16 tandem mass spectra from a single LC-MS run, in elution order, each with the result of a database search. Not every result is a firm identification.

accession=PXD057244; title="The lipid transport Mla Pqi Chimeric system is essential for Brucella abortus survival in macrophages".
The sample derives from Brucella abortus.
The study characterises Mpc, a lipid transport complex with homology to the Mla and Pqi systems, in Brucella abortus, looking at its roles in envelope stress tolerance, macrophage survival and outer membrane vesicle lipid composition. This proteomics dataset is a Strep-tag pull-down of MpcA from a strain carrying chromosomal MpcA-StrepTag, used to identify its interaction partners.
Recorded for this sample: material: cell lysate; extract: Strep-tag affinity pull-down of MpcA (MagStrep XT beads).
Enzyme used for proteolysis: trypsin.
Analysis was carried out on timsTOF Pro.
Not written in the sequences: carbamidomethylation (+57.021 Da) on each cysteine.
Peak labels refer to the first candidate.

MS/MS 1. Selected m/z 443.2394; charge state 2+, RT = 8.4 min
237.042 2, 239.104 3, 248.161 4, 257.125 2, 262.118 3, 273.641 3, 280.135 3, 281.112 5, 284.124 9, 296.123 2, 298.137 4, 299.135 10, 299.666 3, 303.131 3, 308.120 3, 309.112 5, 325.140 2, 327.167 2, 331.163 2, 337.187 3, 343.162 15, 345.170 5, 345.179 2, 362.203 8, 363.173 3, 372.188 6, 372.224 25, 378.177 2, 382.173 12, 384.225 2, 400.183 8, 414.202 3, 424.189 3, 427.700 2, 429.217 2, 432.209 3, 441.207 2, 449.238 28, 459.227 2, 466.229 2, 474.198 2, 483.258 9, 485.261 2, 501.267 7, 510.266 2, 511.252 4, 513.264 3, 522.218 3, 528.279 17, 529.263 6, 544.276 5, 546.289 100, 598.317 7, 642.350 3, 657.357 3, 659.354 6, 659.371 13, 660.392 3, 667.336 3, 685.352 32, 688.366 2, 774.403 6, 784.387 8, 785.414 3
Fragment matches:
* 372.224 = y3
* 501.267 = y4
* 598.317 = y5
* 299.666 = y5^2
* 685.352 = y6
* 483.258 = y4-H2O
* 667.336 = y6-H2O
Peptide call: TVSPEPQK - firm
Elemental formula: C38H64N10O14
Calculated monoisotopic mass: 884.4603 Da
Precursor mass error: +4.4 ppm
Bonds covered: 4 of 7
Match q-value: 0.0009
Protein: Succinate dehydrogenase iron-sulfur subunit (sdhB, Q57AZ5)
Location: 145-152
Order taken from the database: T1-V2, P6-K8

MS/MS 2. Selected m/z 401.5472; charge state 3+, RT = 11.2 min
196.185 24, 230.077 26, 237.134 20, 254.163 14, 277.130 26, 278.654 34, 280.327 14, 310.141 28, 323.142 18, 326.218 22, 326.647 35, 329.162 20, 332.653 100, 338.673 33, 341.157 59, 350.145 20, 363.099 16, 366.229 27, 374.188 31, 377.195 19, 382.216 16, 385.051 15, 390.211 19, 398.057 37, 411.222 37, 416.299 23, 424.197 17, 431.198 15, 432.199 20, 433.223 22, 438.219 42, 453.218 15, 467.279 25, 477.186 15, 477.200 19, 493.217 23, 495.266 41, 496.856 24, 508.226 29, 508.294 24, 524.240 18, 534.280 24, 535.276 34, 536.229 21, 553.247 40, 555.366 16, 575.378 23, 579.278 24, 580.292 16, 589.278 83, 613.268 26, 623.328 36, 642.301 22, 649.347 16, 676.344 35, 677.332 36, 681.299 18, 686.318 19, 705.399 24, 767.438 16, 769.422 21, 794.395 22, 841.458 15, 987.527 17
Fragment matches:
* 329.162 = b3
* 553.247 = b5
* 277.130 = b5^2
* 681.299 = b6
* 341.157 = b6^2
* 794.395 = b7
* 536.229 = b5-NH3
Peptide call: RDGHSQLVYK - fair

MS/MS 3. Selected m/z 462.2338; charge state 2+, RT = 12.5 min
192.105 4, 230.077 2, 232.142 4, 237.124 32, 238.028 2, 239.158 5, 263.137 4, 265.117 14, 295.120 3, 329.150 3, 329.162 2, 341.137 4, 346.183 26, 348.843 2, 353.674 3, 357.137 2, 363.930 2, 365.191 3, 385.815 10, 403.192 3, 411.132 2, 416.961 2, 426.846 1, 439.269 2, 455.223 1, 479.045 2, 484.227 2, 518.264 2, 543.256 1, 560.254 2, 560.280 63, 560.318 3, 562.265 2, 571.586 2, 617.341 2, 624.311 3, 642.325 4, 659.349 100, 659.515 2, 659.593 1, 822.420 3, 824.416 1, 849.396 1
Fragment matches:
* 232.142 = y2
* 346.183 = y3
* 560.280 = y5
* 659.349 = y6
* 822.420 = y7
* 265.117 = b2
* 329.162 = y3-NH3
* 543.256 = y5-NH3
* 642.325 = y6-NH3
* 403.192 = y7-NH3^2
* 237.124 = a2
* 230.077 = int DN
Peptide call: TYVVDNGR - firm
Elemental formula: C39H62N12O14
Calculated monoisotopic mass: 922.4508 Da
Precursor mass error: +2.4 ppm
Bonds covered: 5 of 7
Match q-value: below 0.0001
Protein: Metallo-beta-lactamase domain-containing protein (BruAb1_1003, Q57DD1)
Location: 100-107
Order taken from the database: V4-D5, G7-R8

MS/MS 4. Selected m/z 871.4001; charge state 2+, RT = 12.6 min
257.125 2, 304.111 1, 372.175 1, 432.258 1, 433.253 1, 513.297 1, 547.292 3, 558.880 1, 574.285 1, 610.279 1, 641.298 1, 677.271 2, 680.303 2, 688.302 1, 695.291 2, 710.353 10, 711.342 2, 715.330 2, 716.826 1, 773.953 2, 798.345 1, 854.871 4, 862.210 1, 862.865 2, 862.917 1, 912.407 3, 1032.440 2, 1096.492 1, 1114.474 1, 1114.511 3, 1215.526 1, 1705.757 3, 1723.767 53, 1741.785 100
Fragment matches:
* 432.258 = y3
* 547.292 = y4
* 710.353 = y5
* 912.407 = y7
* 1114.511 = y9
* 257.125 = b2
* 1032.440 = b9
* 798.345 = b13^2
* 1096.492 = y9-H2O
* 610.279 = b5-H2O
* 711.342 = b6-H2O
* 1741.785 = parent
Peptide call: QQIEETTSDYDREK - good
Elemental formula: C71H112N20O31
Calculated monoisotopic mass: 1740.7802 Da
Precursor mass error: +3.1 ppm
Bonds covered: 7 of 13
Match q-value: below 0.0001
Protein: Chaperonin GroEL (groEL, P0CB35)
Location: 351-364
Order taken from the database: I3-E5, S8-D9, R12-E13

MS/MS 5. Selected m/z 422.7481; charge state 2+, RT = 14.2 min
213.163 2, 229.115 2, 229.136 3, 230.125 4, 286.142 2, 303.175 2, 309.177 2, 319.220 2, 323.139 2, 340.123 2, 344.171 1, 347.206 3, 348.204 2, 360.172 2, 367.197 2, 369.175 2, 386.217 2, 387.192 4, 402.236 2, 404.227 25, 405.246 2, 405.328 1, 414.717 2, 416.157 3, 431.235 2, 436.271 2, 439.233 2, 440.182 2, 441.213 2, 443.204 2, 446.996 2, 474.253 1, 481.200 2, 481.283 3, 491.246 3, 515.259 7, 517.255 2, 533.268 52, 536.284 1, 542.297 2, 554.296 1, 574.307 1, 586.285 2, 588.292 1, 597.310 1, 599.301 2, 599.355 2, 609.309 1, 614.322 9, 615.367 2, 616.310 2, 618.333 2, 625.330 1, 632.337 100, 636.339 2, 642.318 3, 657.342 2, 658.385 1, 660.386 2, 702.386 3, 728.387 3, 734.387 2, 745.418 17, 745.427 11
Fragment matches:
* 347.206 = y3
* 404.227 = y4
* 533.268 = y5
* 632.337 = y6
* 745.418 = y7
* 213.163 = b2
* 386.217 = y4-H2O
* 387.192 = y4-NH3
* 515.259 = y5-H2O
* 614.322 = y6-H2O
* 728.387 = y7-NH3
* 286.142 = int VEG
Peptide call: VLVEGTAR - firm
Elemental formula: C36H65N11O12
Calculated monoisotopic mass: 843.4814 Da
Precursor mass error: +0.3 ppm
Bonds covered: 5 of 7
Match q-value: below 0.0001
Protein: Lon protease (lon, P0C113)
Location: 101-108
Order taken from the database: T6-R8

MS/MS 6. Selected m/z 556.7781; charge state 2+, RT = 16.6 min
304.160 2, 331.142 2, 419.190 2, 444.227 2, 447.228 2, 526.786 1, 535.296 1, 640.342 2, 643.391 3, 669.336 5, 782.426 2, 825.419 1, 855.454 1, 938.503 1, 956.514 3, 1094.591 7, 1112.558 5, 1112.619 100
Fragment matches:
* 304.160 = y2
* 419.190 = y3
* 669.336 = y5
* 782.426 = y6
* 331.142 = b3
* 444.227 = b4
* 447.228 = y7-NH3^2
* 1112.558 = parent
Peptide call: AMQIIHDER - good
Elemental formula: C46H77N15O15S
Calculated monoisotopic mass: 1111.5444 Da
Precursor mass error: -2.5 ppm
Bonds covered: 4 of 8
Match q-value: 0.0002
Protein: Carbamoyl phosphate synthase large chain (carB, Q57C24)
Location: 787-795
Order taken from the database: A1-Q3, I5-H6, E8-R9
Apparently also in the isolation window: RTPDAVANLR [z=2] - b6 640.342, y6 643.391, b8 825.419, b9 938.503, y9 956.514

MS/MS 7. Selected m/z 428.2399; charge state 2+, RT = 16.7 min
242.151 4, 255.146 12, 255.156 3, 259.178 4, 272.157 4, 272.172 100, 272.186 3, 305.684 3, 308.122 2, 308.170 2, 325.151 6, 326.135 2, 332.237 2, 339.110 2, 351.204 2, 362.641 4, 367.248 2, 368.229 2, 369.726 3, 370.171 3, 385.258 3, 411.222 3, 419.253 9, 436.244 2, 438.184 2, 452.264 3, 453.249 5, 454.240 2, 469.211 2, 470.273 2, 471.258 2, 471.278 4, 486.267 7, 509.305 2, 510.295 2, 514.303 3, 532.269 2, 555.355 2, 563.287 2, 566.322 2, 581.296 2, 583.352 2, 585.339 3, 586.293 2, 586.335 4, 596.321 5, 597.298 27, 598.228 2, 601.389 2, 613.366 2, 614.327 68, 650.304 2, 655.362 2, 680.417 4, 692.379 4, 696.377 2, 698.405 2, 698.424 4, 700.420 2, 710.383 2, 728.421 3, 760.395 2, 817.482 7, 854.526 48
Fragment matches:
* 272.172 = y2
* 486.267 = y4
* 614.327 = y5
* 242.151 = b3
* 255.146 = y2-NH3
* 370.171 = y3-NH3
* 596.321 = y5-H2O
* 597.298 = y5-NH3
* 710.383 = y6-NH3
Peptide call: GAIQVDPR - good
Elemental formula: C36H62N12O12
Calculated monoisotopic mass: 854.4610 Da
Precursor mass error: +4.9 ppm
Bonds covered: 3 of 7
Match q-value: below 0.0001
Protein: Glutamate dehydrogenase (BruAb1_0222, Q57FF3)
Location: 106-113
Order taken from the database: G1-I3, V5-D6, P7-R8

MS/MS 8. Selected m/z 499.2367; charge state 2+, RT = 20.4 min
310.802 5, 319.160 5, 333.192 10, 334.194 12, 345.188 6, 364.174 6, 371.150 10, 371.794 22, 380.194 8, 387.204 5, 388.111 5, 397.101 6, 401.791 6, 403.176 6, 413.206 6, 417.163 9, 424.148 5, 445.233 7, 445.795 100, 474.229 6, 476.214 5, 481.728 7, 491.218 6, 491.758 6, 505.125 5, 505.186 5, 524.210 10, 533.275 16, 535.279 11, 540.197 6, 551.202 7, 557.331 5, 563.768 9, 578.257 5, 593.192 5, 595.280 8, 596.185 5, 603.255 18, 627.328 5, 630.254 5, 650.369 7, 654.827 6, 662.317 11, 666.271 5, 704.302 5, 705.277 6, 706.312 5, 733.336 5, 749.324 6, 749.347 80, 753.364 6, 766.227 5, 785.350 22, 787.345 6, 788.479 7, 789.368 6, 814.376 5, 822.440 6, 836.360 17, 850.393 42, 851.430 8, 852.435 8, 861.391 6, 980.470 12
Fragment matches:
* 333.192 = y2
* 533.275 = y4
* 662.317 = y5
* 749.347 = y6
* 850.393 = y7
* 417.163 = int SEAE
Peptide call: FTSEAEWK - firm
Elemental formula: C46H64N10O15
Calculated monoisotopic mass: 996.4553 Da
Precursor mass error: +3.6 ppm
Bonds covered: 5 of 7
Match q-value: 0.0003
Protein: LPS-assembly protein LptD (lptD, Q57E55)
Location: 464-471
Order taken from the database: A5-E6, W7-K8

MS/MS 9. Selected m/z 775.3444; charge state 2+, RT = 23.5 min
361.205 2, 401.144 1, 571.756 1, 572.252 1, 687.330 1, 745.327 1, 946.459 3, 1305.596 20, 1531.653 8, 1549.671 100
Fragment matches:
* 361.205 = y2
* 946.459 = y7
* 1305.596 = y10
* 1549.671 = parent
Peptide call: EDFPDRNDAEWR - good
Elemental formula: C66H92N20O24
Calculated monoisotopic mass: 1548.6593 Da
Precursor mass error: +9.6 ppm
Bonds covered: 3 of 11
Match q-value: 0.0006
Protein: Succinate dehydrogenase flavoprotein subunit (sdhA, Q57AZ4)
Location: 557-568
Order taken from the database: E1-D2, F3-D5, R6-E10, W11-R12

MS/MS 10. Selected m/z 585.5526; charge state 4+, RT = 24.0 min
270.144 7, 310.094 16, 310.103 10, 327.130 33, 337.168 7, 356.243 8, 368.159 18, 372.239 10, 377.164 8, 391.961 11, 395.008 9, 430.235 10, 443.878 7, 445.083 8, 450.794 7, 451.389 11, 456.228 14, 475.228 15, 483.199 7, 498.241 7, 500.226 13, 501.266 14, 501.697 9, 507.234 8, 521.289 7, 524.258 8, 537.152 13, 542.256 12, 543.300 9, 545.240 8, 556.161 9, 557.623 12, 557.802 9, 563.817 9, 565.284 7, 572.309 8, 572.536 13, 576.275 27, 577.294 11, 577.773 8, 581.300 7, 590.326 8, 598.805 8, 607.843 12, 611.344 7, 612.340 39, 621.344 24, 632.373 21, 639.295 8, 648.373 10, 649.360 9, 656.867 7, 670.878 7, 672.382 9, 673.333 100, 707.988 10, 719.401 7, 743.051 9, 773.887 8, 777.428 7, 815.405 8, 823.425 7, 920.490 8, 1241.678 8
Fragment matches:
* 475.228 = y4
* 576.275 = y5
* 673.333 = y6
* 337.168 = y6^2
* 500.226 = y9^2
* 543.300 = b10^2
* 1241.678 = b12
* 621.344 = b12^2
* 670.878 = b13^2
* 719.401 = b14^2
* 612.340 = b12-H2O^2
* 581.300 = parent-NH3^4
* 327.130 = int PND
Peptide call: KLEELKDGATVGVPNDPTNEGR - good
Elemental formula: C98H163N29O37
Calculated monoisotopic mass: 2338.1765 Da
Precursor mass error: +2.1 ppm
Bonds covered: 7 of 21
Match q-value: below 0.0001
Protein: Lipoprotein (BruAb2_0273, Q579H7)
Location: 131-152
Order taken from the database: K1-T10, V11-G12, N15-D16, N19-R22

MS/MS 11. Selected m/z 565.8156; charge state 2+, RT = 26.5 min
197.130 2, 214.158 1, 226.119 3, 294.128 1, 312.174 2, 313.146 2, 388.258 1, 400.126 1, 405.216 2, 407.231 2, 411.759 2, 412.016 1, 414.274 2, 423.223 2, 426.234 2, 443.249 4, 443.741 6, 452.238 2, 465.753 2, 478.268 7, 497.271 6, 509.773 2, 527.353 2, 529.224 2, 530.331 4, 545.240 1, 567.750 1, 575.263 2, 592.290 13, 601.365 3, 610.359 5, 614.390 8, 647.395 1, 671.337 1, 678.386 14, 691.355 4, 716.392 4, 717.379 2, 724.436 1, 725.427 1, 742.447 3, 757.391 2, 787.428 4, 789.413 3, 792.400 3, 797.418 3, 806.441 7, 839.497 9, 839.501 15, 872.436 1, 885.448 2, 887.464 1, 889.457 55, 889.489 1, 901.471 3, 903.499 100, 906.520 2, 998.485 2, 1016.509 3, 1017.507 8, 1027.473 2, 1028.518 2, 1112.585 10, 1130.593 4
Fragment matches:
* 407.231 = y3
* 478.268 = y4
* 678.386 = y6
* 806.441 = y7
* 903.499 = y8
* 527.353 = y5-CH4SO
* 614.390 = y6-CH4SO
* 742.447 = y7-CH4SO
* 789.413 = y7-NH3
* 839.497 = y8-CH4SO
* 443.249 = y8-H2O^2
* 443.741 = y8-NH3^2
* 426.234 = int PQSL
* 497.271 = int PQSLA
Peptide call: INPQSLAIM(ox)K - firm
Elemental formula: C49H87N13O15S
Calculated monoisotopic mass: 1129.6165 Da
Precursor mass error: +0.1 ppm
Bonds covered: 5 of 9
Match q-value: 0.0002
Protein: PepSY domain-containing protein (BruAb2_0226, Q579L7)
Location: 35-44
Order taken from the database: I1-N2, S5-L6, I8-K10
Apparently also in the isolation window: LDNADALIER [z=2] - b5 529.224, y4 530.331, y5 601.365, y6 716.392, y7 787.428, y8 901.471

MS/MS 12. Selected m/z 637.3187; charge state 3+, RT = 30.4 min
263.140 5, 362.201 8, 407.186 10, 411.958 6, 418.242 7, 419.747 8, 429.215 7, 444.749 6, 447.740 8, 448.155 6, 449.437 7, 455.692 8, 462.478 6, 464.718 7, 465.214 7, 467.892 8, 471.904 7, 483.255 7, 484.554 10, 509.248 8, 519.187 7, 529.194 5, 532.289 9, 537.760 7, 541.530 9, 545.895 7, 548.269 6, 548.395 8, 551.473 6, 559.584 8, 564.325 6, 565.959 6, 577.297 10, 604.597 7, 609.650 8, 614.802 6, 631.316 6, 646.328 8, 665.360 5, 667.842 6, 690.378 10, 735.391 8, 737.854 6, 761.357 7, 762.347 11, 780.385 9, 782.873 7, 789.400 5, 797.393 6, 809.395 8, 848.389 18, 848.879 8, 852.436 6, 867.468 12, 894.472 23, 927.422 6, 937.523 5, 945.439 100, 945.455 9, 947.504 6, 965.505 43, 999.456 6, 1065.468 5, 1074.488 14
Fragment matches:
* 418.242 = y4
* 532.289 = y5
* 646.328 = y6
* 761.357 = y7
* 848.389 = y8
* 945.439 = y9
* 577.297 = b5
* 690.378 = b6
* 894.472 = b8
* 447.740 = b8^2
* 965.505 = b9
* 483.255 = b9^2
* 927.422 = y9-H2O
* 464.718 = y9-NH3^2
* 999.456 = y10-NH3
* 947.504 = b9-H2O
* 737.854 = b14-H2O^2
* 809.395 = b16-NH3^2
* 631.316 = parent-H2O^3
* 263.140 = int YV
Peptide call: GKYVELFGAPSDNNAATR - firm
Elemental formula: C83H128N24O28
Calculated monoisotopic mass: 1908.9330 Da
Precursor mass error: +0.7 ppm
Bonds covered: 9 of 17
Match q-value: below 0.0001
Protein: RbsB-2, ribose ABC transporter, periplasmic D-ribose-binding protein (rbsB-2, Q578Y0)
Location: 150-167
Order taken from the database: G1-E5, F7-G8, A15-R18

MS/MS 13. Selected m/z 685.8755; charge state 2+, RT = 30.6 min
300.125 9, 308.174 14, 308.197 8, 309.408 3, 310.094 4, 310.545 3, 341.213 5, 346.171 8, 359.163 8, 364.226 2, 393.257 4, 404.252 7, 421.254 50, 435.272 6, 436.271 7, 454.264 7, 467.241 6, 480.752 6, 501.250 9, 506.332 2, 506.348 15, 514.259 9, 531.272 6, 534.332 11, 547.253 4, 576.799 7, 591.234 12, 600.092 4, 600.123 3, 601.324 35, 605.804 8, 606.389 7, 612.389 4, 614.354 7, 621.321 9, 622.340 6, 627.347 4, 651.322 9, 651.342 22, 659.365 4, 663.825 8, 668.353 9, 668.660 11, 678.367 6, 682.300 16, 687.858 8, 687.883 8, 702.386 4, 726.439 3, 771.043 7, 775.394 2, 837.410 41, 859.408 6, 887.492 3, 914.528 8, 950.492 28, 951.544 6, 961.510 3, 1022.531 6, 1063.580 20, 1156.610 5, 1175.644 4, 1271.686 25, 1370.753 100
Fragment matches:
* 651.342 = y5
* 837.410 = y7
* 950.492 = y8
* 1063.580 = y9
* 1271.686 = y11
* 308.174 = b3
* 421.254 = b4
* 534.332 = b5
* 467.241 = y8-NH3^2
* 627.347 = y11-H2O^2
* 702.386 = b7-H2O
* 506.348 = a5
* 435.272 = int AHII
Peptide call: VAHIIADAIYER - good
Elemental formula: C62H99N17O18
Calculated monoisotopic mass: 1369.7354 Da
Precursor mass error: +0.8 ppm
Bonds covered: 5 of 11
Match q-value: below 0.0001
Protein: Tol-Pal system protein TolB (tolB, Q57BI3)
Location: 153-164
Order taken from the database: A2-H3, A6-D7, A8-R12

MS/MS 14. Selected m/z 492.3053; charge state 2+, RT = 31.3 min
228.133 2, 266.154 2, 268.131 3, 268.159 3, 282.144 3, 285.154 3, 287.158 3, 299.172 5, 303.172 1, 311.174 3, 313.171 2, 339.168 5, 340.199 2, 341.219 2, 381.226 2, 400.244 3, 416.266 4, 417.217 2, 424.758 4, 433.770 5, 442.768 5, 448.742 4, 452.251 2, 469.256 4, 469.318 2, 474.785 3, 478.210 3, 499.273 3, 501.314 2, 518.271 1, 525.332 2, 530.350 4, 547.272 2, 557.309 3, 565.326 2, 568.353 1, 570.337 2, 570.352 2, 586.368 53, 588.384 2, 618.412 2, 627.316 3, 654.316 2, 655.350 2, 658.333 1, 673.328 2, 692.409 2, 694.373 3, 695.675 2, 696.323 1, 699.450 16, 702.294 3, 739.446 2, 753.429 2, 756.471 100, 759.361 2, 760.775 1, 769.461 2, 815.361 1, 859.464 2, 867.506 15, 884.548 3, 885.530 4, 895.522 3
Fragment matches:
* 303.172 = y2
* 416.266 = y3
* 586.368 = y5
* 699.450 = y6
* 756.471 = y7
* 884.548 = y8
* 442.768 = y8^2
* 228.133 = b2
* 285.154 = b3
* 568.353 = b6
* 739.446 = y7-NH3
* 867.506 = y8-NH3
* 268.131 = b3-NH3
* 299.172 = int QGI
* 341.219 = int GIGL
Peptide call: VQGIGLLQR - firm
Elemental formula: C43H78N14O12
Calculated monoisotopic mass: 982.5924 Da
Precursor mass error: +3.7 ppm
Bonds covered: 6 of 8
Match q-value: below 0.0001
Protein: BfxsA protein, hypothetical (BruAb1_2048, Q57AI5)
Location: 50-58
Order taken from the database: G5-L6, Q8-R9

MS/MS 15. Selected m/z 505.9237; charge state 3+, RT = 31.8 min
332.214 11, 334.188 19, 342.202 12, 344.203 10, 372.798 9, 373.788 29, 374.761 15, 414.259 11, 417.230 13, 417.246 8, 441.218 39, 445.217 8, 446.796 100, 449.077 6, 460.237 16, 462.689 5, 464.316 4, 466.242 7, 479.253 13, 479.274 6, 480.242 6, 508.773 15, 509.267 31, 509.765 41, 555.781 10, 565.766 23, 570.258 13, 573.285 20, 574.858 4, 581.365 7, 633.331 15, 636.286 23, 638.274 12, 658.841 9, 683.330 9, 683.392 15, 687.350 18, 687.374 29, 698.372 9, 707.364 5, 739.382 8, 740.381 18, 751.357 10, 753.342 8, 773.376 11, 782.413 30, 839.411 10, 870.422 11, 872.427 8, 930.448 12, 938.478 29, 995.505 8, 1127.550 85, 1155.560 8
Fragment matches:
* 441.218 = y3
* 570.258 = y4
* 683.330 = y5
* 782.413 = y6
* 460.237 = y7^2
* 508.773 = y8^2
* 573.285 = y9^2
* 1127.550 = y9-H2O
* 334.188 = int PHV
* 342.202 = int VIE
Peptide call: EAGIEPHVIEYMK - firm
Elemental formula: C68H106N16O21S
Calculated monoisotopic mass: 1514.7439 Da
Precursor mass error: +3.5 ppm
Bonds covered: 7 of 12
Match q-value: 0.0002
Protein: Arsenate reductase (BruAb1_0995, Q57DD9)
Location: 23-35
Order taken from the database: E1-I4, Y11-K13

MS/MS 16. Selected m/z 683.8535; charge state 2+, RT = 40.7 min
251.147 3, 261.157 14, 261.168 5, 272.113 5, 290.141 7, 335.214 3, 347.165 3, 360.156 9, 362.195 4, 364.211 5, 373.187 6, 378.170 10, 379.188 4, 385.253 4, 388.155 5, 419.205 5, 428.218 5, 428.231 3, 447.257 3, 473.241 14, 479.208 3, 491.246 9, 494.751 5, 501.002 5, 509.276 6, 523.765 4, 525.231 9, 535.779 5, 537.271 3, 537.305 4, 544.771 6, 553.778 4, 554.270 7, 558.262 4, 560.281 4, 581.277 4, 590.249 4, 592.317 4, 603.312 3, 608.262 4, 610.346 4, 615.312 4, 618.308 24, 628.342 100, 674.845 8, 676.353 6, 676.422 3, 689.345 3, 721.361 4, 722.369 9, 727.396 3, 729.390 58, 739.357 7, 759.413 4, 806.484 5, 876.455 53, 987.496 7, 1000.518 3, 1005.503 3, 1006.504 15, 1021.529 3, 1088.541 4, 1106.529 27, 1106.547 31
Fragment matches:
* 290.141 = y2
* 347.165 = y3
* 628.342 = y6
* 729.390 = y7
* 876.455 = y8
* 1005.503 = y9
* 1106.547 = y10
* 553.778 = y10^2
* 261.157 = b2
* 491.246 = b4
* 739.357 = b6
* 987.496 = y9-H2O
* 1088.541 = y10-H2O
* 544.771 = y10-H2O^2
* 618.308 = y11-H2O^2
* 473.241 = b4-H2O
* 721.361 = b6-H2O
* 674.845 = parent-H2O^2
* 525.231 = int FTEF
Peptide call: LFTEFTPLAGDR - firm
Elemental formula: C63H95N15O19
Calculated monoisotopic mass: 1365.6929 Da
Precursor mass error: -0.3 ppm
Bonds covered: 7 of 11
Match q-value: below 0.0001
Protein: Acetyl-coenzyme A carboxylase carboxyl transferase subunit alpha (accA, Q57AM5)
Location: 79-90
Order taken from the database: L1-F2, P7-A9, D11-R12